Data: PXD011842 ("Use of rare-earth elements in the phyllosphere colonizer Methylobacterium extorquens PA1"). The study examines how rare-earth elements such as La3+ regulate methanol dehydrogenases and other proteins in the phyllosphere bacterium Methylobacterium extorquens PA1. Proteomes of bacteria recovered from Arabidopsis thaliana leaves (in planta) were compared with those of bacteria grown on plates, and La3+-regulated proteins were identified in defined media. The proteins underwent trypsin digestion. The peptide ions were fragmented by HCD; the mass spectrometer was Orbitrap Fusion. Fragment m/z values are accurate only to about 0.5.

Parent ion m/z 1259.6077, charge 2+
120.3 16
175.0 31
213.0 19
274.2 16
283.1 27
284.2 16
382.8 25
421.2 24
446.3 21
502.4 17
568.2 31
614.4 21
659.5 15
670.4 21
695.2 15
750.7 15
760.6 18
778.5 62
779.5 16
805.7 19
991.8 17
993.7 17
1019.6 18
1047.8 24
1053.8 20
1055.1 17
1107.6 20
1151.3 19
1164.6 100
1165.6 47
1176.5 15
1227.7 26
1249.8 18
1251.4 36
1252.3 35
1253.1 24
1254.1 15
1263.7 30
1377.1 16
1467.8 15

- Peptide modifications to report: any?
  No modifications to list.

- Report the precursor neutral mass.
  2517.201 Da = 2 × (m/z − 1.00728).

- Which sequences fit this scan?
  FYTEEGNWDLVGNNTPIFFVR
Estimated confidence: secure

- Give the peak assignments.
  175.0: y1 | 274.2: y2 | 283.1: a2 | 421.2: y3 | 568.2: y4 | 670.4: b5 | 778.5: y6 | 779.5: y6 isotope | 993.7: y8 | 1107.6: y9 | 1164.6: y10 | 1165.6: y10 isotope | 1251.4: parent-NH3^2 | 1263.7: y11

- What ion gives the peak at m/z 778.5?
  The annotation at m/z 778.5 is y6, which stands for the last 6 residues (PIFFVR), charge 1+.